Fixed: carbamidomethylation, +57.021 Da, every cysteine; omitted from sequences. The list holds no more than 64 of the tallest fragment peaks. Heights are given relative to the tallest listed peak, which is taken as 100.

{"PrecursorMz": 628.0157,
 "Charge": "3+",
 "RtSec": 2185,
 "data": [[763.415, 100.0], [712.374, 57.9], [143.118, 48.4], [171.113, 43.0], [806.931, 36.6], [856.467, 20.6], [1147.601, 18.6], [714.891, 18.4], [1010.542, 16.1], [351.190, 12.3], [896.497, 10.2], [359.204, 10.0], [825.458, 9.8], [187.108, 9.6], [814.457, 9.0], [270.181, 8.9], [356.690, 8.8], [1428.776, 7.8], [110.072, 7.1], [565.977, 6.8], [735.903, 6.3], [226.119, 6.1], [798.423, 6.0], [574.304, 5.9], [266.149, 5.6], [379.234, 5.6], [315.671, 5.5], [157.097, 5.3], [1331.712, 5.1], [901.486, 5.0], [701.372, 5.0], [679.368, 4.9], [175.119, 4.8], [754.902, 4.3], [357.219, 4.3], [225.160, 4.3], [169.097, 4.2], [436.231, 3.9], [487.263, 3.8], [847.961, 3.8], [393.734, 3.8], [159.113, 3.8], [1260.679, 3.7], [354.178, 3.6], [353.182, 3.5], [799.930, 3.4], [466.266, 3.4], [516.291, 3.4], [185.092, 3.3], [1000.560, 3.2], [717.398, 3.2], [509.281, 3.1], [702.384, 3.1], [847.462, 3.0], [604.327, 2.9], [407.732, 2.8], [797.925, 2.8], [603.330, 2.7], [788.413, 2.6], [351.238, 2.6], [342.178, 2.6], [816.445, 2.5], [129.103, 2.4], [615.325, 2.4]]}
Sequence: AVVSPPALHNALPQQPSR, probability 0.99
Elemental formula: C83H136N26O24
Monoisotopic mass: 1881.0221 Da
Share of listed intensity explained: 84%
Bond coverage: 15 of 17
Measured neutral mass: 1881.025 Da
Ions assigned: immonium H = 110.07, a2 = 143.12, int SP-CO = 157.10, int VS-CO = 159.11, int PA = 169.10, b2 = 171.11, y1 = 175.12, int SP = 185.09, int VS = 187.11, int PQ = 226.12, int PPA = 266.15, b3 = 270.18, y3-NH3 = 342.18, int SPPA = 353.18, int PQQ = 354.18, y6++ = 356.69, b4 = 357.22, y3 = 359.20, int PPAL = 379.23, int ALHN = 436.23, y4 = 487.26, int PPALH = 516.29, y10++ = 574.30, y5 = 615.33, y6 = 712.37, y13++ = 714.89, y14-NH3++ = 754.90, y14++ = 763.42, y15-H2O++ = 797.93, y15-NH3++ = 798.42, y15++ = 806.93, y7 = 825.46, y16-H2O++ = 847.46, y16-NH3++ = 847.96, y16++ = 856.47, y8 = 896.50, y9 = 1010.54, y10 = 1147.60, y11 = 1260.68, y12 = 1331.71, y13 = 1428.78

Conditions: The sample was obtained from Homo sapiens. For these spectra the fragmentation method was HCD.